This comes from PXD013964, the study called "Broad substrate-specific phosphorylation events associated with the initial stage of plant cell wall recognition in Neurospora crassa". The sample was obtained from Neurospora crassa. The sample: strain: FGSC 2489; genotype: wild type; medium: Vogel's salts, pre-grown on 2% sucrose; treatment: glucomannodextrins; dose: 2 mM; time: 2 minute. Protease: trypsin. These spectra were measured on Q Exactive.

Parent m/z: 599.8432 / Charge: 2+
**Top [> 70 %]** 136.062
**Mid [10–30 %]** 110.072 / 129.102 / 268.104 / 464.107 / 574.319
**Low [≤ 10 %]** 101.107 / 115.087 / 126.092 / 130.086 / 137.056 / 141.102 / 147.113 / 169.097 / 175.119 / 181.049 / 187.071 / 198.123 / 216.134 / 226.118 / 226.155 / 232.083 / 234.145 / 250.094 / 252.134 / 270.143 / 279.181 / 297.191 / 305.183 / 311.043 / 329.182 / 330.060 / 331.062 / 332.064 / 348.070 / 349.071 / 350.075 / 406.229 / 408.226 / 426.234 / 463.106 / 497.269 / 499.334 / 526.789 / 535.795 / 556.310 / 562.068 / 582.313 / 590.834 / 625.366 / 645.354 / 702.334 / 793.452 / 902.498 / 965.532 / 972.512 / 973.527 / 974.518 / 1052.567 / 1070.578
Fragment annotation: y_1 +K = 147.113, y_2 +S = 234.145, y_3 +A = 305.183, y_4 +T = 406.229, y_6 +PA = 574.319, y_7 +A = 645.354, y_9 +SK[Acetyl] = 902.498, y_10 +A = 973.527, y_11 +P = 1070.578, y_11^2+ = 535.795, b_2 +KP = 226.155, b_3 +A = 297.191, b_6 +SK[Acetyl]A = 625.366, b_8 +PA = 793.452, b_10 +TA = 965.532, b_11 +S = 1052.567, b_11^2+ = 526.789, y_1-18 = 129.102, y_1-17 = 130.086, y_2-18 = 216.134, y_6-18 = 556.310, b_3-18 = 279.181, a_1 = 101.107, p-18^2+ = 590.834, internal PAT-18 = 252.134, internal PAT = 270.143, internal ASK[Acetyl] = 329.182, internal PASK[Acetyl] = 426.234, internal PASK[Acetyl]A = 497.269, imm(K(ac)-17) = 126.092
Putative peptide: KPASK[Acetyl]APATASK, probability 35%